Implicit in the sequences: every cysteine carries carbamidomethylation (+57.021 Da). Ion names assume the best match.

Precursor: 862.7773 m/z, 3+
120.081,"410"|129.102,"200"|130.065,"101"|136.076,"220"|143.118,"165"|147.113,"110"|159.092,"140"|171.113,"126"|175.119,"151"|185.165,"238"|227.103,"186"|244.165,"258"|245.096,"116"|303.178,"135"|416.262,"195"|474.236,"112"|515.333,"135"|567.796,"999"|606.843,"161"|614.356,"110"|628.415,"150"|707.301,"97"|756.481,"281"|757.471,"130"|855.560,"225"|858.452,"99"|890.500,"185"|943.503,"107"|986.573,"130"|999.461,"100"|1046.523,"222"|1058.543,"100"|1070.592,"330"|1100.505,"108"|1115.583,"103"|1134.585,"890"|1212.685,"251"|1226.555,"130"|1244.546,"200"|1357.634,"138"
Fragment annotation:
175.12	y(1)
303.18	y(2)
416.26	y(3)
515.33	y(4)
628.42	y(5)
756.48	y(6)
986.57	y(8)
1212.69	y(10)
606.84	y(10)^2
474.24	b(4)
1357.63	b(13)-NH3
159.09	immonium W
Best match: SWTVLQEAVSTGDPEMVQLVLQR - 90%
Modifications: none
Molecular formula: C113H184N30O37S
Monoisotopic mass: 2585.3159 Da
Cleavages seen: 9 of 22
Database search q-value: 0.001
Neutral mass: 2585.310 Da
Residues whose order the peaks leave open: S1-V4, L5-D13, P14-E15, M16-V17

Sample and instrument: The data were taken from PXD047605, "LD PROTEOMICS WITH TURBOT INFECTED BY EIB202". This sample is of Scophthalmus maximus origin. Digestion of the proteins employed trypsin. Tandem mass spectra were obtained on Q Exactive HF by means of HCD fragmentation.